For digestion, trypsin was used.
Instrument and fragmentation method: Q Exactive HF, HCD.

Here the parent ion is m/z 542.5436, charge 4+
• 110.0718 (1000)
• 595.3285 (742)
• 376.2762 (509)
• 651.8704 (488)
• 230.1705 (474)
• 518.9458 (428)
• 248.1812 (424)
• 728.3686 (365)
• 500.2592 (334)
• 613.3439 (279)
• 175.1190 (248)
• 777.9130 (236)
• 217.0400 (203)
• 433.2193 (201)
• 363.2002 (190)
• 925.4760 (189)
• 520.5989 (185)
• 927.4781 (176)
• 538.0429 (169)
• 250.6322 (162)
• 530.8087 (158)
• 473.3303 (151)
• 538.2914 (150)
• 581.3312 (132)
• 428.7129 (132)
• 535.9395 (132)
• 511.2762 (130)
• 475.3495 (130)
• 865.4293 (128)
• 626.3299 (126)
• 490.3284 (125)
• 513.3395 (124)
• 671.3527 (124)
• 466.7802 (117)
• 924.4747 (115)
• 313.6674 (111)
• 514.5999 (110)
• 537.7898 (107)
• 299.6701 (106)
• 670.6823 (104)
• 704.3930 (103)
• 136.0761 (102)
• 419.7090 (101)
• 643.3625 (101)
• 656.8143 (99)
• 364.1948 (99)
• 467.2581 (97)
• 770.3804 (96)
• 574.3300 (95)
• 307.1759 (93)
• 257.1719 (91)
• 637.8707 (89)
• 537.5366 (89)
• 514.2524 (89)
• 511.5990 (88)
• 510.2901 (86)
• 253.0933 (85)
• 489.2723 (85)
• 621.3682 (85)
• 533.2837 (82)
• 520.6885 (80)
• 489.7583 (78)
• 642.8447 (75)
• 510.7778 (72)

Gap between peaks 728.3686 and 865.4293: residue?
A gap of 137.0607 fits histidine (H), residue mass 137.0589.

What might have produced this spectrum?
1. (tmt)-SK(tmt)EEQELHDIHSTR: confident, 99%

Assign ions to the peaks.
- y1, 175.1190
- y3, 363.2002
- y4, 500.2592
- y4++, 250.6322
- y5, 613.3439
- y5++, 307.1759
- y6, 728.3686
- y7, 865.4293
- y7++, 433.2193
- y8++, 489.7583
- b4++, 466.7802
- b5++, 530.8087
- b6++, 595.3285
- b7++, 651.8704
- b9++, 777.9130
- b9+++, 518.9458
- b7-NH3++, 643.3625
- precursor-H2O++++, 538.0429
- precursor-NH3++++, 538.2914
- int. HD, 253.0933
- imm. H, 110.0718
- cleaved tag, 230.1705

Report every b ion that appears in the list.
b4, b5, b6, b7 and b9.